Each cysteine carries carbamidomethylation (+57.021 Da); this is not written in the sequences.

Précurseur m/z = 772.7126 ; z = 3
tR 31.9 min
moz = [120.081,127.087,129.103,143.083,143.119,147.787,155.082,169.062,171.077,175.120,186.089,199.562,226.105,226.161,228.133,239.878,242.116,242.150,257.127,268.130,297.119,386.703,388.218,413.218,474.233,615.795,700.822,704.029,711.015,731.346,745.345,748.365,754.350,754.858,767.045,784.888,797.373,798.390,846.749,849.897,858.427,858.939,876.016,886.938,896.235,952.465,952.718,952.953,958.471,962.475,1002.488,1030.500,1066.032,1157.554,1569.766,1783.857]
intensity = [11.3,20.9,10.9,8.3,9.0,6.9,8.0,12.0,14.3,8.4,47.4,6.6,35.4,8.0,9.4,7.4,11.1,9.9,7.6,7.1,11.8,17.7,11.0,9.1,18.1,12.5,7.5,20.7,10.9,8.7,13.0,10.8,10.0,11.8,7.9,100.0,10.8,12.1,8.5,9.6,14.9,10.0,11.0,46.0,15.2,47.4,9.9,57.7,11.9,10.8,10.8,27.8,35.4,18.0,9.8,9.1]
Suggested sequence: GQAGVMGFP[+15.9949]GP[+15.9949]KGAAGEP[+15.9949]GKP[+15.9949]GER
Match probability: 40%
Annotated peaks: y1 at 175.120, y4 at 474.233, y7^2+ at 386.703, y9 at 958.471, y12 at 1157.554, y16^2+ at 784.888, y17^2+ at 858.427, y18^2+ at 886.938, y19^2+ at 952.465, y21^2+ at 1030.500, y22^2+ at 1066.032, y22^3+ at 711.015, b2 at 186.089, b3 at 257.127, b5 at 413.218, y17-NH3^2+ at 849.897, b2-NH3 at 169.062, b4-NH3 at 297.119, parent-NH3^3+ at 767.045, internal-AA at 143.083, internal-P[+15.9949]G at 171.077, internal-P[+15.9949]K at 242.150, imm. F at 120.081

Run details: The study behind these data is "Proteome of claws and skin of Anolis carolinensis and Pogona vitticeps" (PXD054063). Species listed for the study: Anolis carolinensis and Pogona vitticeps. The sample: material: back skin. Digestion enzyme: trypsin. Precursors were fragmented using HCD; instrument: Orbitrap Exploris 480.